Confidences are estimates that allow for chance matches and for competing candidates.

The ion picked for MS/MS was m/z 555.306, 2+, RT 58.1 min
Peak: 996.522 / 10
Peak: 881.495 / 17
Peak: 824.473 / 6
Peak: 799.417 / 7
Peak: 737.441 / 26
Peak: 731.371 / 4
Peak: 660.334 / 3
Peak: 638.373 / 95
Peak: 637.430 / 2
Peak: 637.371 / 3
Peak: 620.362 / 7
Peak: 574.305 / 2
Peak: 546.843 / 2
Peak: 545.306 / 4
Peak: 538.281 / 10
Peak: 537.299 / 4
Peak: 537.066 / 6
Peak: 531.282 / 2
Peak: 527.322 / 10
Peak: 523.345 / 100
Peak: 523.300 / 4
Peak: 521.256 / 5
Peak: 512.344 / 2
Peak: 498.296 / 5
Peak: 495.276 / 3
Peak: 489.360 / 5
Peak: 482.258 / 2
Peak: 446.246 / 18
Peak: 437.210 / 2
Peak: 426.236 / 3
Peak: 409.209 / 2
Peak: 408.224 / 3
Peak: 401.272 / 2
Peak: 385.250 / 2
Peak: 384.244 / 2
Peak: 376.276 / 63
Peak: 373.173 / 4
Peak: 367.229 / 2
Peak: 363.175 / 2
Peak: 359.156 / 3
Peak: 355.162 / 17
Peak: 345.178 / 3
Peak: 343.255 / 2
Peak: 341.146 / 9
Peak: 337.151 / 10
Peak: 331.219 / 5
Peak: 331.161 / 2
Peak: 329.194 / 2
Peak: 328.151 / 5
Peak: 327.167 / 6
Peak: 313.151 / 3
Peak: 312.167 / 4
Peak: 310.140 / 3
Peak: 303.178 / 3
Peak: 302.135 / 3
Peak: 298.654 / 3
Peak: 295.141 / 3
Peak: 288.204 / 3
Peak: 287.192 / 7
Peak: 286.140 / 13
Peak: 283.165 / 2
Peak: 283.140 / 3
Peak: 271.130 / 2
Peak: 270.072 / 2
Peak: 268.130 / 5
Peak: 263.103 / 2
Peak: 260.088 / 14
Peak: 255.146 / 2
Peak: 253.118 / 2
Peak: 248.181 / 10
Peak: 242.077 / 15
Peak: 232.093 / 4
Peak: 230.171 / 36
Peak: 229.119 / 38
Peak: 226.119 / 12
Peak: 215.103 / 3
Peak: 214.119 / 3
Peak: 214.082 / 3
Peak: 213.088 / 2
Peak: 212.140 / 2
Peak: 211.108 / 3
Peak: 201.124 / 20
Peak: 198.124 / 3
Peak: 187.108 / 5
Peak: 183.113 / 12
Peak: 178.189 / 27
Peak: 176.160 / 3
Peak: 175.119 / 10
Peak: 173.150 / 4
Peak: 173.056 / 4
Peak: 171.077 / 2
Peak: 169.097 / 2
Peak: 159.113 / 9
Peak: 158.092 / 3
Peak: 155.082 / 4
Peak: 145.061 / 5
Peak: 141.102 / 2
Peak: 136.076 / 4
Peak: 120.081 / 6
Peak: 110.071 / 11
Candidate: LDGSVDFK[+229.1629] - 0.99
Modifications: a TMT 6/10/11-plex tag on K8
Calculated mass: 1108.5967 Da
Matched intensity: 62%
Protein match: Fibrinogen gamma chain (FGG, P02679)
Residues: 224-231
Taxon: Homo sapiens
Stretches of unproven order: none
Fragment ions: imm. F at 120.08, internal-GS at 145.06, internal-SV-CO at 159.11, internal-SV-H2O at 169.10, internal-DG at 173.06, internal-SV at 187.11, a2 at 201.12, b2-H2O at 211.11, internal-VD at 215.10, b2 at 229.12, intact tag at 230.17, internal-DGS-H2O at 242.08, internal-DGS at 260.09, internal-DF at 263.10, b3-H2O at 268.13, b3 at 286.14, internal-SVD at 302.14, a4 at 345.18, b4-H2O at 355.16, internal-DGSV at 359.16, b4 at 373.17, y1 at 376.28, y2 at 523.35, y3-H2O at 620.36, y3 at 638.37, y4 at 737.44, y5 at 824.47, y6 at 881.50, y7 at 996.52

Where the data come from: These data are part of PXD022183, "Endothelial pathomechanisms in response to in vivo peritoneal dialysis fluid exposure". This sample is of Homo sapiens origin. Micro-dissected arteriolar rings lysed in urea/thiourea/CHAPS buffer, FASP tryptic digestion, TMT 10-plex labelling, pooled, high-pH reverse-phase offline fractionation, low-pH nano-LC-MS/MS with data-dependent top-15 HCD on Orbitrap. Digestion of the proteins employed trypsin. The instrument was Q Exactive, and the fragmentation method was HCD.